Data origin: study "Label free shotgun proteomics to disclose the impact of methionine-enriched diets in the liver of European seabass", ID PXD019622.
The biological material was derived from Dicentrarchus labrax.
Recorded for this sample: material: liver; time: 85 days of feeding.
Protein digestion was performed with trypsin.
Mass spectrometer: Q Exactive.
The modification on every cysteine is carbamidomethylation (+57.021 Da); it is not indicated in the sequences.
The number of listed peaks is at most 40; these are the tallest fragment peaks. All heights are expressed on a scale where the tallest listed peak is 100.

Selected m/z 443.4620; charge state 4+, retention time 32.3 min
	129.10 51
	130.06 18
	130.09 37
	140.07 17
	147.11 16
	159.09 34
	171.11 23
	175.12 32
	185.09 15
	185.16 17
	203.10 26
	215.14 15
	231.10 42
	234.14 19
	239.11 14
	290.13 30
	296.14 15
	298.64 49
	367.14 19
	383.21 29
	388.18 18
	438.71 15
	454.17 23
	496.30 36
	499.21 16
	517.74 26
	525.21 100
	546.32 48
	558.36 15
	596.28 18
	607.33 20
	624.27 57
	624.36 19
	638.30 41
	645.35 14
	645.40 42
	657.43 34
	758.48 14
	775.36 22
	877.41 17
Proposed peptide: ASHNDVIGTTHLCMSK
Certainty: almost certain
Modified residues: only the fixed ones
Elemental formula: C72H119N23O25S2
Precursor error: +0.0 ppm
Bond coverage: 9 of 15
Source protein: Dysferlin, limb girdle muscular dystrophy 2B (autosomal recessive) (dysf, A0A8C4H4J8)
Explained peaks:
y1-H2O 129.10
y1-NH3 130.09
y1 147.11
y2 234.14
b3 296.14
HND internal 367.14
y6^2 388.18
y7^2 438.71
SHND internal 454.17
y9^2 517.74
b5 525.21
a6 596.28
b6 624.27
y5 638.30
y6 775.36
b9-H2O 877.41